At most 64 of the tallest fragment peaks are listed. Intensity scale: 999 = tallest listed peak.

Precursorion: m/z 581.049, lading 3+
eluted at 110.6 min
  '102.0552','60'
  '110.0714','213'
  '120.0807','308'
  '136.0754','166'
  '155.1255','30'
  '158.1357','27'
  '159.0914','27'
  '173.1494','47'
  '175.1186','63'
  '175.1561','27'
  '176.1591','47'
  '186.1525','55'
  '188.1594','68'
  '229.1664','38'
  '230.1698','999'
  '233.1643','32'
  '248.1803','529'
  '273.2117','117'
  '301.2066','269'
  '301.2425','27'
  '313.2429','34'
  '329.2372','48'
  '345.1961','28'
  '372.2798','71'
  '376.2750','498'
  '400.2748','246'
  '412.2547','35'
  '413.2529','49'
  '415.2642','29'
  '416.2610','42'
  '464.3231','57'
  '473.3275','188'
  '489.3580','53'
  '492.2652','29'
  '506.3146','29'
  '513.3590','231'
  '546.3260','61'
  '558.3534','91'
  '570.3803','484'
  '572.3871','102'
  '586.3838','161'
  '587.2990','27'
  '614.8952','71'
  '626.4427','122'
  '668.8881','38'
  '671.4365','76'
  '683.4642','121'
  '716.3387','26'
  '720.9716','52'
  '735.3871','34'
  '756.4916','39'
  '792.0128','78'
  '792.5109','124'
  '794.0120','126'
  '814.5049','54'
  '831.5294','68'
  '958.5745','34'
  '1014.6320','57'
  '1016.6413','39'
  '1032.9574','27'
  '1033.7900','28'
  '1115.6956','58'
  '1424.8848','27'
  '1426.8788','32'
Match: [+229.1629]-AVLIGMK[+229.1629]PPK[+229.1629] [secure, 99%]
Modifications: a TMT 6/10/11-plex tag on the N-terminus, a TMT 6/10/11-plex tag on K7 and a TMT 6/10/11-plex tag on K10
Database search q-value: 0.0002
Measured neutral mass: 1740.125 Da
Fragment annotation:
230.1698: whole tag
273.2117: a1
301.2066: b1
372.2798: a2
376.2750: y1
400.2748: b2
464.3231: y4^2
473.3275: y2
513.3590: b3
546.3260: int(GMK[+229.1629])
558.3534: y6^2
570.3803: y3
586.3838: b7^2
614.8952: y7^2
626.4427: b4
671.4365: y8^2
683.4642: b5
720.9716: y9^2
814.5049: b6
1115.6956: y6

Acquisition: The sample is from Mus musculus. The sample: material: primary lung fibroblasts; tmt channels: control, hypoosmotic, hyperosmotic, low temperature, high temperature (duplicates) mixed in one run. Proteins were cut into peptides with trypsin. How were the spectra acquired? On Q Exactive, using HCD.